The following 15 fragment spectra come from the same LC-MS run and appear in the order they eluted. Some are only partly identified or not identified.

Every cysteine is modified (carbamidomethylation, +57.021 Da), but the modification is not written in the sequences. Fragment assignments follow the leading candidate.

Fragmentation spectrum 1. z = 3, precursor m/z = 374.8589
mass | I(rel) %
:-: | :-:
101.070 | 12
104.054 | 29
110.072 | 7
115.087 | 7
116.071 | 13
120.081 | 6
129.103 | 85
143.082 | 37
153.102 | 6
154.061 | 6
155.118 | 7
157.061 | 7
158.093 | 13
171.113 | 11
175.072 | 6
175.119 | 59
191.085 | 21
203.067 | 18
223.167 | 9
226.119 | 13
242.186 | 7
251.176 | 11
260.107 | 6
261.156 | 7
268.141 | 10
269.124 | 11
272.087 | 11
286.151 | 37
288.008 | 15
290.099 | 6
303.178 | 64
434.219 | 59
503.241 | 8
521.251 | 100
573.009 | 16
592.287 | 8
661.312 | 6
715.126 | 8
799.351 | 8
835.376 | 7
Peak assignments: 175.119 y1 +R, 303.178 y2 +Q, 434.219 y3 +M, 521.251 y4 +S, 592.287 y5 +A, 242.186 b2 +LK, 158.093 y1-NH3, 286.151 y2-NH3, 503.241 y4-H2O, 661.312 y6-H2O, 175.072 internal SD-CO, 203.067 internal SD, 260.107 internal MQ, 272.087 internal SDS-H2O, 290.099 internal SDS, 101.070 imm Q, 104.054 imm M
Best hit: LKSDSASMQR
Certainty: 95%
Not ruled out: none found

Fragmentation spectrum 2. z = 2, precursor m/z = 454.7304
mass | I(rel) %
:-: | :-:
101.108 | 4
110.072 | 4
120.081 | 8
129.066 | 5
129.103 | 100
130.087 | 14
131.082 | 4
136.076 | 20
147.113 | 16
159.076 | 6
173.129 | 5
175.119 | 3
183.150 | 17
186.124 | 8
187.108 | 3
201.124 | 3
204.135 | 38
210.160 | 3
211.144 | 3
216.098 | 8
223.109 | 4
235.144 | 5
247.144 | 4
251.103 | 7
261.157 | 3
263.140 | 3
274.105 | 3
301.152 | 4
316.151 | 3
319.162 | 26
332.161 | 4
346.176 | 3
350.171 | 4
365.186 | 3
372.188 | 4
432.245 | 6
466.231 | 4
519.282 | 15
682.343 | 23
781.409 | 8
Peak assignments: 147.113 y1 +K, 365.186 y3 +SM, 466.231 y4 +T, 216.098 b2 +TN, 129.103 y1-H2O, 130.087 y1-NH3, 101.108 imm K
Best hit: TNINTSMK
Certainty: 90%
Not ruled out: none found
Likely interfering peptide: KVYSIDGK, charge 2, m/z 455.26; its peaks: 204.135 y2, 319.162 y3, 432.245 y4, 682.343 y6, 781.409 y7

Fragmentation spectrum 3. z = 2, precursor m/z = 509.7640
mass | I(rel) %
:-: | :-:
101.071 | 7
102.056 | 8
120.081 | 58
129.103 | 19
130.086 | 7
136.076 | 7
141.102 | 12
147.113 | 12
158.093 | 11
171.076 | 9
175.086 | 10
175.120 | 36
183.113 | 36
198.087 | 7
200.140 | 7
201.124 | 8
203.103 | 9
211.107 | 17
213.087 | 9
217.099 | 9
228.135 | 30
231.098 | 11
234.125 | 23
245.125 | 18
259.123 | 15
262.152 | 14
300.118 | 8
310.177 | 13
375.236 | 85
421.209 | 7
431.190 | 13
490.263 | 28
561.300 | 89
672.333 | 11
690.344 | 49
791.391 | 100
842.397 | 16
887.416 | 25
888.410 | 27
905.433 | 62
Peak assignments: 175.120 y1 +R, 262.152 y2 +S, 375.236 y3 +L, 490.263 y4 +D, 561.300 y5 +A, 690.344 y6 +E, 791.391 y7 +T, 905.433 y8 +N, 228.135 b2 +IN, 158.093 y1-NH3, 245.125 y2-NH3, 672.333 y6-H2O, 887.416 y8-H2O, 888.410 y8-NH3, 211.107 b2-NH3, 200.140 a2, 183.113 internal LS-H2O, 201.124 internal LS, 203.103 internal TE-CO, 213.087 internal TE-H2O, 231.098 internal TE, 102.056 imm E
Best hit: INTEADLSR
Certainty: 99%
Not ruled out: none found

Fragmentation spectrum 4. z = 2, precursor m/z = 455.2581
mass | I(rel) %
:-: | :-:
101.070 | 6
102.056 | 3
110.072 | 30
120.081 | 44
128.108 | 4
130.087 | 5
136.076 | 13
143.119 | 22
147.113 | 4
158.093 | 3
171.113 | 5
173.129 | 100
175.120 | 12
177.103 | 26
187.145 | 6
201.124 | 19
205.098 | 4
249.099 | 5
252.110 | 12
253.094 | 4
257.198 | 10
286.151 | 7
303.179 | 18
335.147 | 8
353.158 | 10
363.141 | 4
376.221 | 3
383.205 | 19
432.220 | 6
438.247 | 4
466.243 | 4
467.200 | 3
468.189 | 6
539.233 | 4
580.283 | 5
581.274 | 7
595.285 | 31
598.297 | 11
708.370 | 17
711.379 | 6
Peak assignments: 147.113 y1 +K, 376.221 y3 +TQ, 171.113 b2 +GI, 130.087 y1-NH3, 143.119 a2, 101.070 imm Q, 136.076 imm Y
Best hit: GILSYTQK
Certainty: 85%
Not ruled out: none found

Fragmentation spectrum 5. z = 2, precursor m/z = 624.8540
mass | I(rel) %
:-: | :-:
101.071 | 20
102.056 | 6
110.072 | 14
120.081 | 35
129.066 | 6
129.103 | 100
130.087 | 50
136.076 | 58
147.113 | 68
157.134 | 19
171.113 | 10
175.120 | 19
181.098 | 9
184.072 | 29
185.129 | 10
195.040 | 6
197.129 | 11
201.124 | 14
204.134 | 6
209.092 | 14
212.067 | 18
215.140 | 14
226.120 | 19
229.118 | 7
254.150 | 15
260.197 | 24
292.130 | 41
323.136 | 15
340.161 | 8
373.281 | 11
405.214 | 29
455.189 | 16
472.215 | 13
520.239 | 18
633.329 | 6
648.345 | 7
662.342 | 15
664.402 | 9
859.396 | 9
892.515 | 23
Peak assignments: 147.113 y1 +K, 260.197 y2 +I, 373.281 y3 +L, 664.402 y5 +YQ, 892.515 y7 +DI, 472.215 b4, 129.103 y1-H2O, 130.087 y1-NH3, 212.067 b2-NH3, 340.161 b3-NH3, 455.189 b4-NH3, 859.396 b7-NH3, 405.214 internal IYQ, 520.239 internal DIYQ, 101.071 imm Q, 136.076 imm Y
Best hit: NNKDIYQLIK
Certainty: 99%
Not ruled out: none found

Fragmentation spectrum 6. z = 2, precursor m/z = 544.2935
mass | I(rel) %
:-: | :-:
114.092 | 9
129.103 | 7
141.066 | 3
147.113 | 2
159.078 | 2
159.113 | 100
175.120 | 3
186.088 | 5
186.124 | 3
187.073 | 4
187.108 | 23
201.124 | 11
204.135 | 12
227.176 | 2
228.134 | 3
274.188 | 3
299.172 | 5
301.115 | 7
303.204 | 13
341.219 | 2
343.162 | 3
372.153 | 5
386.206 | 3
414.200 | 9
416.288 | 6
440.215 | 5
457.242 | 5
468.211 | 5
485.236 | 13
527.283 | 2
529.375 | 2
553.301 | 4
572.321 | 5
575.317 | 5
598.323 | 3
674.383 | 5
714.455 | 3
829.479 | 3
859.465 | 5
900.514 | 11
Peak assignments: 175.120 y1 +R, 274.188 y2 +V, 575.317 y5 +TAE, 674.383 y6 +V, 859.465 y8 +NA, 343.162 b3 +DIN, 414.200 b4 +A, 386.206 y3-NH3, 457.242 y4-NH3, 201.124 a2
Best hit: DINAVTAEVR
Certainty: 99%
Not ruled out: none found
Likely interfering peptide: SVADANLIVGK, charge 2, m/z 543.81; its peaks: 147.113 y1, 187.108 b2, 204.135 y2, 303.204 y3, 416.288 y4, 529.375 y5, 714.455 y7, 829.479 y8, 900.514 y9

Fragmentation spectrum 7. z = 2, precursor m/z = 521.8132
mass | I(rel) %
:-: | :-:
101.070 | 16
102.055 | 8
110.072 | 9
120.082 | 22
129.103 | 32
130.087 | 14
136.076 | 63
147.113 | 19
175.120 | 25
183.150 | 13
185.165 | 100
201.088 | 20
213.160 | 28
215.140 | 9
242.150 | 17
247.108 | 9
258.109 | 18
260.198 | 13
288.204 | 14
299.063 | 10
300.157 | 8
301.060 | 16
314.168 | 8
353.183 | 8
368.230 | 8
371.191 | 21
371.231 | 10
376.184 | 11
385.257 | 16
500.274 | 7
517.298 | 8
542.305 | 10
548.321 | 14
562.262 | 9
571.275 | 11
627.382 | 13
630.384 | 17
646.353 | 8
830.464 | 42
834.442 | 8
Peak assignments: 147.113 y1 +K, 260.198 y2 +L, 517.298 y4 +QE, 630.384 y5 +I, 830.464 y7 +AE, 213.160 b2 +LV, 129.103 y1-H2O, 130.087 y1-NH3, 371.231 y3-H2O, 500.274 y4-NH3, 185.165 a2, 300.157 internal VAE, 353.183 internal EIQ-H2O, 371.191 internal EIQ, 101.070 imm Q, 102.055 imm E
Best hit: LVAEIQELK
Certainty: 99%
Not ruled out: none found

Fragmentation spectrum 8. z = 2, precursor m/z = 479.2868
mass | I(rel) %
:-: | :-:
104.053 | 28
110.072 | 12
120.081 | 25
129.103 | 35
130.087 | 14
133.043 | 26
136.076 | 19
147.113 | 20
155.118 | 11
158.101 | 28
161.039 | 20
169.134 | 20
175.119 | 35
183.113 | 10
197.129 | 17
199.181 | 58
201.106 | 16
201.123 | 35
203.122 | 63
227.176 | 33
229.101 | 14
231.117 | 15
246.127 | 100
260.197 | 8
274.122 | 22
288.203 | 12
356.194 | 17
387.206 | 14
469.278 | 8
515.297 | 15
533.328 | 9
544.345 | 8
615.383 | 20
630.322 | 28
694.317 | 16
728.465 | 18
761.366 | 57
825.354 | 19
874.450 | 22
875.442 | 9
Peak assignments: 147.113 y1 +K, 533.328 y5, 129.103 y1-H2O, 130.087 y1-NH3, 615.383 y6-NH3, 201.123 a2
Best hit: DLPVISVSK
Certainty: 75%
Not ruled out: none found

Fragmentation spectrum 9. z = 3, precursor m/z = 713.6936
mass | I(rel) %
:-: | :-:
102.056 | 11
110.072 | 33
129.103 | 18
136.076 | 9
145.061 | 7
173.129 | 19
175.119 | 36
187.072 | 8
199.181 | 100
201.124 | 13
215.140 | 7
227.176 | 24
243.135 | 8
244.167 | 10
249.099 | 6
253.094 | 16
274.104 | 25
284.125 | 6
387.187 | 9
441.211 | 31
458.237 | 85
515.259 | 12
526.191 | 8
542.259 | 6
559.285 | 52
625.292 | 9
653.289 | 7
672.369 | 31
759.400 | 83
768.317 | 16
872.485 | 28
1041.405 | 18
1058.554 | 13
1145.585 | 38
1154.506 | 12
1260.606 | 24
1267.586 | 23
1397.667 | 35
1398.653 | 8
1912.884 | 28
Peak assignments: 175.119 y1 +R, 458.237 y4 +PGE, 559.285 y5 +T, 672.369 y6 +I, 759.400 y7 +S, 872.485 y8 +I, 1058.554 y10 +GE, 1145.585 y11 +S, 1260.606 y12 +D, 1397.667 y13 +H, 1912.884 y18, 227.176 b2 +LL, 1267.586 b12, 441.211 y4-NH3, 542.259 y5-NH3, 625.292 b12-H2O++, 199.181 a2, 145.061 internal SG, 173.129 internal LS-CO, 187.072 internal GE, 201.124 internal LS, 215.140 internal IT, 243.135 internal EL, 253.094 internal HD, 274.104 internal SGE, 284.125 internal PGE, 387.187 internal LSGE, 102.056 imm E, 110.072 imm H
Best hit: LLSGELEHDSGEISITPGER
Certainty: 99%
Not ruled out: none found

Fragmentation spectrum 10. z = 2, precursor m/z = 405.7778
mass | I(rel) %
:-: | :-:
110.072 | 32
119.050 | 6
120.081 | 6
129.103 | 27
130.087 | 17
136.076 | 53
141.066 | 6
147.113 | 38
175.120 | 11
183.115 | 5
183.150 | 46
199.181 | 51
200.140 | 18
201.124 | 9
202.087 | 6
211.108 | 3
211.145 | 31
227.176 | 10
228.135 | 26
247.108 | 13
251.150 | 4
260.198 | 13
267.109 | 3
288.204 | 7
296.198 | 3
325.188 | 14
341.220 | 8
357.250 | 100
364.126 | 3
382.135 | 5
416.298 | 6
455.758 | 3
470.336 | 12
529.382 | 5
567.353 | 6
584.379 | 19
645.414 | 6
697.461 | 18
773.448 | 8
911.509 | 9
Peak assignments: 147.113 y1 +K, 260.198 y2 +I, 357.250 y3 +P, 470.336 y4 +L, 584.379 y5 +N, 697.461 y6 +L, 227.176 b2 +LL, 341.220 b3 +N, 129.103 y1-H2O, 130.087 y1-NH3, 567.353 y5-NH3, 199.181 a2, 183.150 internal LP-CO, 200.140 internal LN-CO, 211.145 internal LP, 228.135 internal LN, 325.188 internal NLP
Best hit: LLNLPIK
Certainty: 98%
Not ruled out: none found

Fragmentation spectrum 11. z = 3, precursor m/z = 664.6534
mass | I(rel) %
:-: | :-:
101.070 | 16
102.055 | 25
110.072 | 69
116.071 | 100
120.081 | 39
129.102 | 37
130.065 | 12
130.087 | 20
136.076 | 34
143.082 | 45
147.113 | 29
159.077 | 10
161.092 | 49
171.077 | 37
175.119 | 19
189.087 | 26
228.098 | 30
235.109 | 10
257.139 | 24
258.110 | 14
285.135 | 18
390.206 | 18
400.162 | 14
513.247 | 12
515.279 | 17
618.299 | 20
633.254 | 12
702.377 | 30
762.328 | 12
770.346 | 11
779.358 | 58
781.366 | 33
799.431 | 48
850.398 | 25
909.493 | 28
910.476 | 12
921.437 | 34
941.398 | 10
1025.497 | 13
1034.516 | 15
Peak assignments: 147.113 y1 +K, 779.358 y6, 850.398 y7 +A, 921.437 y8 +A, 1034.516 y9 +L, 189.087 b2 +ST, 129.102 y1-H2O, 130.087 y1-NH3, 762.328 y6-NH3, 171.077 b2-H2O, 228.098 b3-H2O, 161.092 a2, 143.082 internal AA, 159.077 internal TG, 257.139 internal FH-CO, 258.110 internal GAE, 285.135 internal FH, 400.162 internal DFH, 513.247 internal IDFH, 633.254 internal PYENE, 102.055 imm E, 110.072 imm H, 120.081 imm F, 136.076 imm Y
Best hit: STGAEIDFHLAAPYENEK
Certainty: 90%
Not ruled out: none found

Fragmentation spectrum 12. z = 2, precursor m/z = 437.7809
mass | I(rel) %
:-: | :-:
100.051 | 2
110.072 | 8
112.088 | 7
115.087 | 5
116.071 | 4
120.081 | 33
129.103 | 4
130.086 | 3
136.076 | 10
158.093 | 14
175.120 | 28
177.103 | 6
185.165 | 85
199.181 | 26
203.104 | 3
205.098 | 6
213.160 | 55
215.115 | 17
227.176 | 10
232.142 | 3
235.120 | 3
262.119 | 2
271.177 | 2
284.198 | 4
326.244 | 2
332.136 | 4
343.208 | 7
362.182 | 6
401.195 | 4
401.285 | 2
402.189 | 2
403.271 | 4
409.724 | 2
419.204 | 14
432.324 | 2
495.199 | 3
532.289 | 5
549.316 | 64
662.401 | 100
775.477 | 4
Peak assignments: 175.120 y1 +R, 232.142 y2 +G, 549.316 y5 +LGF, 662.401 y6 +I, 213.160 b2 +VI, 326.244 b3 +I, 158.093 y1-NH3, 215.115 y2-NH3, 362.182 y3-NH3, 419.204 y4-NH3, 532.289 y5-NH3, 185.165 a2, 177.103 internal GF-CO, 199.181 internal II-CO, 205.098 internal GF, 227.176 internal II, 262.119 internal GFG, 284.198 internal ILG, 112.088 imm R-NH3, 120.081 imm F
Best hit: VIILGFGR
Certainty: 99%
Not ruled out: none found

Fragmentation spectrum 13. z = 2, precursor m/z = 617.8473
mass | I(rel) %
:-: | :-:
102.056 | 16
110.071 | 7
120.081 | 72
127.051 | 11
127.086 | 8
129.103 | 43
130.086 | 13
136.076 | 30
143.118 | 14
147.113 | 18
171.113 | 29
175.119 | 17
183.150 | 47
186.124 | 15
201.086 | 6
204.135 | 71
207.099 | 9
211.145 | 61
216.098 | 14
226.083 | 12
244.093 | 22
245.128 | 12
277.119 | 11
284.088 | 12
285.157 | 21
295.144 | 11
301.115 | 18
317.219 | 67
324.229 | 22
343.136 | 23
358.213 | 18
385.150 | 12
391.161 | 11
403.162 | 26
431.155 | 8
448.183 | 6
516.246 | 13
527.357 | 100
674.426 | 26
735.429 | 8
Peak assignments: 147.113 y1 +K, 204.135 y2 +G, 317.219 y3 +I, 527.357 y5 +PI, 674.426 y6 +F, 171.113 b2 +IG, 285.157 b3 +N, 129.103 y1-H2O, 130.086 y1-NH3, 186.124 y2-H2O, 143.118 a2, 183.150 internal PI-CO, 211.145 internal PI, 216.098 internal NE-CO, 226.083 internal NE-H2O, 244.093 internal NE, 245.128 internal FP, 277.119 internal EF, 295.144 internal FF, 301.115 internal GNE, 324.229 internal PII, 358.213 internal FPI, 391.161 internal NEF, 448.183 internal GNEF, 102.056 imm E, 120.081 imm F
Best hit: IGNEFFPIIGK
Certainty: 99%
Not ruled out: none found

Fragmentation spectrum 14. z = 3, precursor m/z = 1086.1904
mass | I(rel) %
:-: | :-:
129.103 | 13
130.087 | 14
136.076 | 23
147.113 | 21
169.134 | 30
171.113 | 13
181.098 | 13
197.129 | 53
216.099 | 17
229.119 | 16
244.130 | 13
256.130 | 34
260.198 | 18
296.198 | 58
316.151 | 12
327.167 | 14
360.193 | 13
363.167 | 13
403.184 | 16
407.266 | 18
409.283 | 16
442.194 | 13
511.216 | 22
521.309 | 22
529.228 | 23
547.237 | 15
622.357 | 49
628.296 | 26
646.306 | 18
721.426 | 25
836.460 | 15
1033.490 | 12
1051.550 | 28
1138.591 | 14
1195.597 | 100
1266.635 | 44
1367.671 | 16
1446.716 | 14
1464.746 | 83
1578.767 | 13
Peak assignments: 147.113 y1 +K, 260.198 y2 +L, 407.266 y3 +F, 521.309 y4 +N, 622.357 y5 +T, 721.426 y6 +V, 836.460 y7 +D, 1051.550 y9 +SQ, 1195.597 y11 +GS, 1266.635 y12 +A, 1367.671 y13 +T, 1464.746 y14 +P, 1578.767 y15 +N, 403.184 b4, 547.237 b6 +SG, 646.306 b7 +V, 129.103 y1-H2O, 130.087 y1-NH3, 1446.716 y14-H2O, 256.130 b3-H2O, 529.228 b6-H2O, 628.296 b7-H2O, 169.134 internal PV-CO, 197.129 internal PV, 216.099 internal SQ, 229.119 internal VE, 244.130 internal SGV, 296.198 internal PVV, 316.151 internal SVE, 327.167 internal PTAG, 360.193 internal VYP, 363.167 internal TNF, 409.283 internal PVVL, 136.076 imm Y
Best hit: SSVESGVYPVVLSDSGDNPTAGSSQDVTNFLK
Certainty: 98%
Not ruled out: none found

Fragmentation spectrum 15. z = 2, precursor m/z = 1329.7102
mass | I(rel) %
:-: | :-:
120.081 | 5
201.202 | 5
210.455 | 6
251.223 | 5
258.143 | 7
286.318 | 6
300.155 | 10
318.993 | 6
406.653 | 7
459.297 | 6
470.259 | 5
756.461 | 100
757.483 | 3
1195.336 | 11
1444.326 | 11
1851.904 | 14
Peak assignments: 459.297 y4, 756.461 y7 +PIS, 300.155 b3 +LGE, 470.259 b5 +LG, 258.143 y2-NH3
Best hit: LGELGLVAEEWGGDTIYVPISALQK
Certainty: 60%
Not ruled out: none found

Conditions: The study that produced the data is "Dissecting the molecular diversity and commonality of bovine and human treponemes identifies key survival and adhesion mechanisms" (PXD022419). Cleavage enzyme: trypsin. For these measurements the instrument was Q Exactive.